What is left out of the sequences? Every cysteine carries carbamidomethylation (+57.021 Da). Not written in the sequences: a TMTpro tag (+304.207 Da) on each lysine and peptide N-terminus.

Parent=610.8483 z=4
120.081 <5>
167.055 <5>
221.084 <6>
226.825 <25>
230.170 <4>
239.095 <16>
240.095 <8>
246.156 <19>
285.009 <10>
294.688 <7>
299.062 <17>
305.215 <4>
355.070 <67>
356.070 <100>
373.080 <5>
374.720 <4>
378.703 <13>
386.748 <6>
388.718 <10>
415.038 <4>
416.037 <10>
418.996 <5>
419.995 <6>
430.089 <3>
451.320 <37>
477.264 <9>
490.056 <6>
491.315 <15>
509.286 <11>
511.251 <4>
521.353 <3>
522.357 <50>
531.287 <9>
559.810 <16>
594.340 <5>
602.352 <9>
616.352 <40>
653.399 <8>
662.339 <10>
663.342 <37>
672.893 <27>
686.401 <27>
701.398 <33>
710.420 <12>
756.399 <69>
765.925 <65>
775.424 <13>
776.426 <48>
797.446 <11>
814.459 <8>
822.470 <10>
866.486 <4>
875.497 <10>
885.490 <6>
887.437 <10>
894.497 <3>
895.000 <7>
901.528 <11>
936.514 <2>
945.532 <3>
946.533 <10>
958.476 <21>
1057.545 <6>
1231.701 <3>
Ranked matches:
1. VSRPSADTIIGELSGMAK (0.99)
Modified residues: only the fixed ones; Molecular formula: C93[13C]14H184N24[15N]4O33S; Calculated monoisotopic mass: 2439.3652 Da; Mass error: -0.5 ppm; Backbone bonds with an ion: 11 of 17; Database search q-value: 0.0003
Peak labels: 305.215 whole tag, 451.320 y(1), 491.315 b(2), 509.286 b(7) 2+, 522.357 y(2), 559.810 b(8) 2+, 616.352 b(9) 2+, 653.399 y(3), 672.893 b(10) 2+, 710.420 y(4), 765.925 b(12) 2+, 797.446 y(5), 822.470 b(13) 2+, 885.490 b(15)-H2O 2+, 894.497 b(15) 2+, 895.000 b(15) 2+ isotope, 1231.701 b(9)
Further peaks fit a co-eluting peptide: GDWLVAMPQGLDAR, 3+, precursor 611.66. Ions: 246.156 y(2), 477.264 b(2), 531.287 y(5), 663.342 b(3), 756.399 y(7), 776.426 b(4), 875.497 b(5), 887.437 y(8), 946.533 b(6), 958.476 y(9), 1057.545 y(10)

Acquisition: Protein cleavage by trypsin. Instrument for these spectra: Orbitrap Fusion Lumos.